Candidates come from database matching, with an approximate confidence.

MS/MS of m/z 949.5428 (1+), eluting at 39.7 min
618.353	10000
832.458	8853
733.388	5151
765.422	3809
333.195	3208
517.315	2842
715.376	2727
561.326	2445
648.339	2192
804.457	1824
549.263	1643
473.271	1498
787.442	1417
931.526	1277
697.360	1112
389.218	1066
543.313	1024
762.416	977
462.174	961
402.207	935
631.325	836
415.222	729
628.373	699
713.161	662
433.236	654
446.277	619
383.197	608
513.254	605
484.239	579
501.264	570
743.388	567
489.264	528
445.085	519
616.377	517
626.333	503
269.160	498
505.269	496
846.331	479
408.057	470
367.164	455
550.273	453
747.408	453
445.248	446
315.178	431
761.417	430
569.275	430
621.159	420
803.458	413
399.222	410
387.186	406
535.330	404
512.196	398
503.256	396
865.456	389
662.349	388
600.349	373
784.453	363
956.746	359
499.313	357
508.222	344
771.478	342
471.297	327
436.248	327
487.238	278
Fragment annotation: y4 = 433.236; y5 +K = 561.326; y7 +FG = 765.422; b4 = 389.218; b5 +K = 517.315; b6 +T = 618.353; b7 +D = 733.388; b8 +V = 832.458; y4-H2O = 415.222; y5-H2O = 543.313; y7-H2O = 747.408; b5-H2O = 499.313; b6-H2O = 600.349; b7-H2O = 715.376; a8 = 804.457; p-H2O = 931.526; int. FGK = 333.195; int. LFGK = 446.277
Sequences that fit:
1. ALFGKTDVV: 99%
Modified residues: none
Calculated monoisotopic mass: 948.5280 Da
Mass error: +7.9 ppm
Bonds covered: 6 of 8
From protein: Ankyrin repeat and SAM domain-containing protein 1A (ANKS1A, Q92625)
Species: Homo sapiens
Measured neutral mass: 948.536 Da
Residues whose order the peaks leave open: A1-L2, F3-G4

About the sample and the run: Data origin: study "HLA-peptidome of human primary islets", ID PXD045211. Biological source: Homo sapiens. The sample: material: pancreatic islets; clinical group: non-diabetic donor; treatment: none (untreated); extract: HLA class I-bound peptides (W6/32 immunoprecipitation). Note that the peptides were measured with no protease digestion. The mass spectrometer used for acquisition was timsTOF SCP.